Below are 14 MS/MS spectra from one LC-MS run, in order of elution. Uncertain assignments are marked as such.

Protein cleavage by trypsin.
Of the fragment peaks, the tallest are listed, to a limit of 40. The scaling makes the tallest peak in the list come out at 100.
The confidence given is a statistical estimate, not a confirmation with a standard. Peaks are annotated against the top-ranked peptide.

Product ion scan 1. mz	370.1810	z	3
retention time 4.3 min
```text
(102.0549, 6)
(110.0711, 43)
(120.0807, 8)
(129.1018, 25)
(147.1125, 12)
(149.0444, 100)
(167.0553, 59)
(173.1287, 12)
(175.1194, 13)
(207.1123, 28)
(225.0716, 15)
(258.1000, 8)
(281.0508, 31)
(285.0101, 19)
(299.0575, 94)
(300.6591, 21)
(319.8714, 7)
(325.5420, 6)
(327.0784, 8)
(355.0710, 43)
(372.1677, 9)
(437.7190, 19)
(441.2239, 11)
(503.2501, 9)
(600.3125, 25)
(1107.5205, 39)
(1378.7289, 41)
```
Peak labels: 175.1194 = y1 | 600.3125 = y5 | 300.6591 = y5²⁺ | 437.7190 = y7²⁺ | 372.1677 = b3 | 207.1123 = a2 | 110.0711 = imm H | 120.0807 = imm F
Best match: SFHHPDNVR
Conf.: 99%
Could also be: nothing close

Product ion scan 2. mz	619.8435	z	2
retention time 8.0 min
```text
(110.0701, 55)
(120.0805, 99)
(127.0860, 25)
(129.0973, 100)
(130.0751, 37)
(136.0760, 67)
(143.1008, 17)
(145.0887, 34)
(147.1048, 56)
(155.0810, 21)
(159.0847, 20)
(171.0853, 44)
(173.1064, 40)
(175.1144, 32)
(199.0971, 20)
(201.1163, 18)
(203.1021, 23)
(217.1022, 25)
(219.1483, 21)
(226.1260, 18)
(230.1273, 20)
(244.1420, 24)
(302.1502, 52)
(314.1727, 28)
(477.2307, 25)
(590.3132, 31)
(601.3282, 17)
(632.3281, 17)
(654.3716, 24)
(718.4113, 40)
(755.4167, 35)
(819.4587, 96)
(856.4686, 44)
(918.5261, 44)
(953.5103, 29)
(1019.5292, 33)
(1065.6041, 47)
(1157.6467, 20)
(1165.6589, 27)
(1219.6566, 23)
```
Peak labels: 477.2307 = y4 | 590.3132 = y5 | 718.4113 = y6 | 819.4587 = y7 | 918.5261 = y8 | 1065.6041 = y9 | 155.0810 = b2-H2O | 302.1502 = b3-H2O | 120.0805 = imm F
Best match: ATFVTKINTDK as its M+1 isotope
Conf.: 99%
Could also be: nothing close

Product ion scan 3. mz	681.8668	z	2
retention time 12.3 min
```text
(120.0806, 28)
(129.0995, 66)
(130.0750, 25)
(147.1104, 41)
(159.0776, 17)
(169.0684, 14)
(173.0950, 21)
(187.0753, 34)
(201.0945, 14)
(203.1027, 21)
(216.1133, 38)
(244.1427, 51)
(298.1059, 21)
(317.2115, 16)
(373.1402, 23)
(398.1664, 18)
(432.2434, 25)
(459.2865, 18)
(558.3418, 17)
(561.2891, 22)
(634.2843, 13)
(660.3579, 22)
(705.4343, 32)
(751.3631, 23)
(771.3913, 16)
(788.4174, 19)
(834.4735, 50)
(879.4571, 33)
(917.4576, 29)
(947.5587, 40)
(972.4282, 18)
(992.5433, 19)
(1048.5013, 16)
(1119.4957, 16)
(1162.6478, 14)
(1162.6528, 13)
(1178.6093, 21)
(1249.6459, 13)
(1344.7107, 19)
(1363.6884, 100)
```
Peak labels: 147.1104 = y1 | 459.2865 = y4 | 705.4343 = y6 | 834.4735 = y7 | 947.5587 = y8 | 1162.6478 = y10 | 398.1664 = b4-H2O | 173.0950 = a2 | 120.0806 = imm F
Best match: EASQLEFVSKPK
Conf.: 99%
Could also be: nothing close

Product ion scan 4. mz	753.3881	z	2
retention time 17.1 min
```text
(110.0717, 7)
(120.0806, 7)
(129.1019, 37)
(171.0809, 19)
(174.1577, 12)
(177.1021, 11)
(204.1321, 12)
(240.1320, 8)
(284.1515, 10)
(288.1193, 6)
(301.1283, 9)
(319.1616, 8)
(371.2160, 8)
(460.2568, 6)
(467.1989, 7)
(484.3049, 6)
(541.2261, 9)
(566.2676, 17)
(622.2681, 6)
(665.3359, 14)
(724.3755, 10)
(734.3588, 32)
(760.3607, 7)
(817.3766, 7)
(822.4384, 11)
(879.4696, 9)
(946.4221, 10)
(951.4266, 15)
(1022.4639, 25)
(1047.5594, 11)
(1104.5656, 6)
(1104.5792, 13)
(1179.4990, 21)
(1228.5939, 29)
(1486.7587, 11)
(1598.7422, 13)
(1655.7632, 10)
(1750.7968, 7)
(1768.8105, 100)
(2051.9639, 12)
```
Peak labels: 204.1321 = y2 | 319.1616 = y3 | 622.2681 = y6 | 951.4266 = y9 | 1022.4639 = y10 | 129.1019 = y1-H2O | 240.1320 = b2-H2O
Best match: KELIASIESTDN(deam)GK
Conf.: 90%
Could also be: nothing close

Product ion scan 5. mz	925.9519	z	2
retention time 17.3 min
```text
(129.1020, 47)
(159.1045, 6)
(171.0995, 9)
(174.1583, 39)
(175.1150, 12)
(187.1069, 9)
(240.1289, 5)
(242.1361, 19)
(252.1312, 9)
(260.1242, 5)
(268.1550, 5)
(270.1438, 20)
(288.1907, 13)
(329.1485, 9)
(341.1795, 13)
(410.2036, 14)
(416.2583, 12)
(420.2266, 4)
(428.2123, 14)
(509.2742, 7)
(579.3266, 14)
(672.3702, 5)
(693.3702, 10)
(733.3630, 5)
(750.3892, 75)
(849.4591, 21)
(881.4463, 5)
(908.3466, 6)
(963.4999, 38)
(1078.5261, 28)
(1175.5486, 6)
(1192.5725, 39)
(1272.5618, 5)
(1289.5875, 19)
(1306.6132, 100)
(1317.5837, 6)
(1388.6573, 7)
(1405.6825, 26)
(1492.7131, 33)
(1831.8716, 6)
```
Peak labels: 416.2583 = y3 | 579.3266 = y4 | 693.3702 = y5 | 750.3892 = y6 | 849.4591 = y7 | 963.4999 = y8 | 1078.5261 = y9 | 1192.5725 = y10 | 1306.6132 = y11 | 1405.6825 = y12 | 1492.7131 = y13 | 187.1069 = b2 | 733.3630 = y6-NH3 | 1175.5486 = y10-NH3 | 1289.5875 = y11-NH3 | 1388.6573 = y12-NH3 | 270.1438 = b3-H2O | 341.1795 = b4-H2O | 428.2123 = b5-H2O | 260.1242 = int(STA)
Best match: VSTASVNNDNVGNYQLR
Conf.: 99%
Could also be: nothing close

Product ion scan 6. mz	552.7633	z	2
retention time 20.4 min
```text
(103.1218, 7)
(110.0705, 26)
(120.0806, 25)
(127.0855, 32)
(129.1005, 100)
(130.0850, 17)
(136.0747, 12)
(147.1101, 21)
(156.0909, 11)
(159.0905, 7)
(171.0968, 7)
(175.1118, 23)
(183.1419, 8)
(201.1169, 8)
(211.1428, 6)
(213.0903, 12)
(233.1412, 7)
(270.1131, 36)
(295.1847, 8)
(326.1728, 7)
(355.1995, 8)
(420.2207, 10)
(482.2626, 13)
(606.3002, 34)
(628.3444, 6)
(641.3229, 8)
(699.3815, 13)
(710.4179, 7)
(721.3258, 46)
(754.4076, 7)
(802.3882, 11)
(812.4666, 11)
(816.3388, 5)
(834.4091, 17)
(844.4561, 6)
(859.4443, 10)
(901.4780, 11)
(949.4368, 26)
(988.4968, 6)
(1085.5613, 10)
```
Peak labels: 420.2207 = y4 | 606.3002 = y5 | 721.3258 = y6 | 834.4091 = y7 | 949.4368 = y8 | 127.0855 = a2 | 326.1728 = int(PDI) | 159.0905 = imm W
Best match: GPDIDWSSAR as its M+1 isotope
Conf.: 99%
Could also be: nothing close

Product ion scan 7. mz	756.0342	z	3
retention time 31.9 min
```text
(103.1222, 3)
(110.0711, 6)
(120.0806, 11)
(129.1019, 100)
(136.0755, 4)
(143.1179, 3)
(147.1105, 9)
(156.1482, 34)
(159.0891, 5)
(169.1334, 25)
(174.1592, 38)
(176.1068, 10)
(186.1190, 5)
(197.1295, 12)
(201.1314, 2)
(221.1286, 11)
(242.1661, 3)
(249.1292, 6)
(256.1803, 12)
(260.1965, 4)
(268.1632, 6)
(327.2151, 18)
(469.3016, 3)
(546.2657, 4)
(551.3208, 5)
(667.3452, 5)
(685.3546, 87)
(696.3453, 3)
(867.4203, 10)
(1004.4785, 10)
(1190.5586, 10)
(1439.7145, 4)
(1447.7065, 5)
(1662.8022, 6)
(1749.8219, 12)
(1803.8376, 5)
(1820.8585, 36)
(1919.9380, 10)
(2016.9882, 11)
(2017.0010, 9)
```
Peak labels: 147.1105 = y1 | 260.1965 = y2 | 551.3208 = y4 | 867.4203 = y7 | 1004.4785 = y8 | 1190.5586 = y9 | 1447.7065 = y12 | 1662.8022 = y14 | 1749.8219 = y15 | 1820.8585 = y16 | 1919.9380 = y17 | 2016.9882 = y18 | 129.1019 = y1-H2O | 186.1190 = y3-NH3²⁺ | 1803.8376 = y16-NH3 | 221.1286 = a2 | 110.0711 = imm H | 120.0806 = imm F | 136.0755 = imm Y | 159.0891 = imm W
Best match: FTPVASSQGSIWHNSDYQIK as its M+1 isotope
Conf.: 99%
Could also be: nothing close

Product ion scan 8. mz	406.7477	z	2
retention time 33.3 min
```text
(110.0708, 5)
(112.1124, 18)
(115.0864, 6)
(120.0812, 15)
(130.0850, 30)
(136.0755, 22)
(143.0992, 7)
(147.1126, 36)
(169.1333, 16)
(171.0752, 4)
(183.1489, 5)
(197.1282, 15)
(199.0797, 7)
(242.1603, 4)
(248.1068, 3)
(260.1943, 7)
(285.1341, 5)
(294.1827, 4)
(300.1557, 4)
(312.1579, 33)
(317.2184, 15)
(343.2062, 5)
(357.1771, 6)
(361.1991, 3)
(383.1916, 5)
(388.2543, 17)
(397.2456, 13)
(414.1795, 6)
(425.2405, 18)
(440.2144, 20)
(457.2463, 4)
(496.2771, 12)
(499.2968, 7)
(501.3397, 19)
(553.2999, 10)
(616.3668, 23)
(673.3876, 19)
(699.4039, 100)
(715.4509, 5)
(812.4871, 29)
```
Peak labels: 147.1126 = y1 | 260.1943 = y2 | 317.2184 = y3 | 388.2543 = y4 | 501.3397 = y5 | 616.3668 = y6 | 673.3876 = y7 | 197.1282 = b2 | 312.1579 = b3 | 425.2405 = b4 | 496.2771 = b5 | 553.2999 = b6 | 130.0850 = y1-NH3 | 112.1124 = a1 | 169.1333 = a2 | 397.2456 = a4 | 812.4871 = precursor | 300.1557 = int(DLA) | 357.1771 = int(GDLA)
Best match: (+26)-IGDLAGIK
Conf.: 85%
Could also be: nothing close

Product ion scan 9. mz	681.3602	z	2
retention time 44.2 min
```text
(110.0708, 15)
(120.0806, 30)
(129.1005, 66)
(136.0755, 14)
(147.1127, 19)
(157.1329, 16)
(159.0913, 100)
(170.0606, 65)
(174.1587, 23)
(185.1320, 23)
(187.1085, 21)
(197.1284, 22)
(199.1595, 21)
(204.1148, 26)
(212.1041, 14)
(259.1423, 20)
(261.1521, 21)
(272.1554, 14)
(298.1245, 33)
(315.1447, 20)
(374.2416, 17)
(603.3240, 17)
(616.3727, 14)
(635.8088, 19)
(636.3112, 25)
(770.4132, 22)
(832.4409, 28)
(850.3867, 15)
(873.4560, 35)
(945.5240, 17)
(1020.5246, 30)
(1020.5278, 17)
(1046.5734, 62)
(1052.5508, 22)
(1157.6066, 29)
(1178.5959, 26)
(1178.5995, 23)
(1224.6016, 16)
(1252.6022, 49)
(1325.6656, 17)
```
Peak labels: 147.1127 = y1 | 261.1521 = y2 | 374.2416 = y3 | 832.4409 = y7 | 945.5240 = y8 | 1046.5734 = y9 | 315.1447 = b2 | 129.1005 = y1-H2O | 1157.6066 = y10-NH3 | 159.0913 = imm W
Best match: WQTLTDLELNK as its M+1 isotope
Conf.: 99%
Could also be: nothing close

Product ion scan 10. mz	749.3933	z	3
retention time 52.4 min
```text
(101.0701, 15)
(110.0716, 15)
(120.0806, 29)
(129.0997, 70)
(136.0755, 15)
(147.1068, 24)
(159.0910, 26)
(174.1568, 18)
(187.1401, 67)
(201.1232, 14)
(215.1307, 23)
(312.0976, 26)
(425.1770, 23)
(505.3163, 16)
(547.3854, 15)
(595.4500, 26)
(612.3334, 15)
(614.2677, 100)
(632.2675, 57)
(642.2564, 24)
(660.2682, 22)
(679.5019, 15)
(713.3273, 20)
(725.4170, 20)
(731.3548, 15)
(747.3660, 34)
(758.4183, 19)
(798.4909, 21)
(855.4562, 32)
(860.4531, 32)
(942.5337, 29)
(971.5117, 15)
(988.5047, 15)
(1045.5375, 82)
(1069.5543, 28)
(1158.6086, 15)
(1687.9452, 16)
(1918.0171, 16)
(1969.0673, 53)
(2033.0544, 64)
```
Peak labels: 747.3660 = y6 | 860.4531 = y7 | 988.5047 = y8 | 1045.5375 = y9 | 1158.6086 = y10 | 612.3334 = b6 | 725.4170 = b7 | 1069.5543 = b11-H2O | 101.0701 = imm Q | 159.0910 = imm W
Best match: SAKPVELTSSSIGQLDGWLEK as its M+1 isotope
Conf.: 90%
Could also be: nothing close

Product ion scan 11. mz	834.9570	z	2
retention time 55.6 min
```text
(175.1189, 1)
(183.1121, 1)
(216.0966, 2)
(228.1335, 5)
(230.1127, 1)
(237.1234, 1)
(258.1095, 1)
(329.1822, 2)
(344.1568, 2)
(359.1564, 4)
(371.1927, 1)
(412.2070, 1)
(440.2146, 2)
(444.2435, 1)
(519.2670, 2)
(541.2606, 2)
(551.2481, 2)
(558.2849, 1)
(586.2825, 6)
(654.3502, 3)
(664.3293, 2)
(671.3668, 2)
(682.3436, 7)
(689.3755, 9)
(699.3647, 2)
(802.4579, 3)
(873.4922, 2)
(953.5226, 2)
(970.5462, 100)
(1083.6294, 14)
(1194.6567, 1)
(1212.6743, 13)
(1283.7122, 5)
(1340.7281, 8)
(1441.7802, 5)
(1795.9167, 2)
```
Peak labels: no assignments
Best match: not identified

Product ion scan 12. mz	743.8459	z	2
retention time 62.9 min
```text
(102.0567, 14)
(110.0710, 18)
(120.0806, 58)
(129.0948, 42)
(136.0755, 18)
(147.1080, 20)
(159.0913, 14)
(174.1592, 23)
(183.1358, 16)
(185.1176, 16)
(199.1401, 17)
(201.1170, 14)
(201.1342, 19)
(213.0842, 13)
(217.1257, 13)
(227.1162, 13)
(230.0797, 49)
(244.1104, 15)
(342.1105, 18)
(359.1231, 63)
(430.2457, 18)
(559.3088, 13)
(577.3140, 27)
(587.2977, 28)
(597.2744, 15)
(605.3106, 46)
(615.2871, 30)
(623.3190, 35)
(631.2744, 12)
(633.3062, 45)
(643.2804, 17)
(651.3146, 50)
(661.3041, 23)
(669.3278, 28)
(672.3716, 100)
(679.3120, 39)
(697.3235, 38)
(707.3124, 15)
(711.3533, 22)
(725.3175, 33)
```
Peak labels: 430.2457 = y3 | 577.3140 = y4 | 615.2871 = y9²⁺ | 679.3120 = y10²⁺ | 120.0806 = imm F | 159.0913 = imm W
Best match: GAQDFQFDFPWK as its M+1 isotope
Conf.: 50%
Could also be: nothing close

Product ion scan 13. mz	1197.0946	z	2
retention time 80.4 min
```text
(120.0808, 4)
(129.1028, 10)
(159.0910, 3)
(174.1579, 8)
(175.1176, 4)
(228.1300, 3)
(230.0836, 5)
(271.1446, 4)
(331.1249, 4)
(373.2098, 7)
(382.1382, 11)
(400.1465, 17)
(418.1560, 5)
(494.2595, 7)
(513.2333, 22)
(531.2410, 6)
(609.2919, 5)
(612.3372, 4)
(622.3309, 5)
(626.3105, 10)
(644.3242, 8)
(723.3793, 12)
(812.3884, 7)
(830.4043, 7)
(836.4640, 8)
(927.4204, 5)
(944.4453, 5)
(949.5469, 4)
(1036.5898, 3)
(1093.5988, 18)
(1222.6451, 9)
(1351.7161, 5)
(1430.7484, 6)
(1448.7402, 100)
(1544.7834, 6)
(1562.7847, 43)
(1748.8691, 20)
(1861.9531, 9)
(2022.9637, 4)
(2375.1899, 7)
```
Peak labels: 175.1176 = y1 | 622.3309 = y5 | 723.3793 = y6 | 836.4640 = y7 | 949.5469 = y8 | 1036.5898 = y9 | 1093.5988 = y10 | 1222.6451 = y11 | 1448.7402 = y13 | 1562.7847 = y14 | 1748.8691 = y15 | 1861.9531 = y16 | 331.1249 = b3 | 418.1560 = b4 | 531.2410 = b5 | 644.3242 = b6 | 830.4043 = b7 | 944.4453 = b8 | 1544.7834 = y14-H2O | 400.1465 = b4-H2O | 513.2333 = b5-H2O | 626.3105 = b6-H2O | 812.3884 = b7-H2O | 927.4204 = b8-NH3 | 120.0808 = imm F | 159.0910 = imm W
Best match: DNTSILWNPEEGSLLTQFATR as its M+1 isotope
Conf.: 99%
Could also be: nothing close

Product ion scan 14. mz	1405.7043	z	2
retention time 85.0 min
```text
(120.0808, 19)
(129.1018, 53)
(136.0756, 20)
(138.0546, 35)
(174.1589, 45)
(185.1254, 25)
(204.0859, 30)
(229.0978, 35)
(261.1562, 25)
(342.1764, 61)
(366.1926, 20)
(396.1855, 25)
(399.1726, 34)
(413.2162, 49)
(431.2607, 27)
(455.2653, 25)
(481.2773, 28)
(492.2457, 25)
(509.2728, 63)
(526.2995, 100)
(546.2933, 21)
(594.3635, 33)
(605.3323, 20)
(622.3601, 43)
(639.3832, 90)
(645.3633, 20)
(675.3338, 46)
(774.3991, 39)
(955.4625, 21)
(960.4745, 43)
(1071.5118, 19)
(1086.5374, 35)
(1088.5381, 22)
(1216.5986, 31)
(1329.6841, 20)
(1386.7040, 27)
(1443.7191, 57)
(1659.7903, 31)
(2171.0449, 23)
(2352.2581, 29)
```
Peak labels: 261.1562 = y2 | 431.2607 = y4 | 546.2933 = y5 | 675.3338 = y6 | 774.3991 = y7 | 960.4745 = y8 | 1088.5381 = y9 | 1216.5986 = y10 | 1329.6841 = y11 | 1386.7040 = y12 | 1443.7191 = y13 | 1659.7903 = y15 | 2171.0449 = y19 | 185.1254 = b2 | 526.2995 = b5 | 639.3832 = b6 | 129.1018 = y1-H2O | 1071.5118 = y9-NH3 | 509.2728 = b5-NH3 | 622.3601 = b6-NH3 | 342.1764 = int(INN) | 455.2653 = int(IINN)
Best match: AIINNIPWDISEGGIQQWVEDGLNK as its M+1 isotope
Conf.: 99%
Could also be: nothing close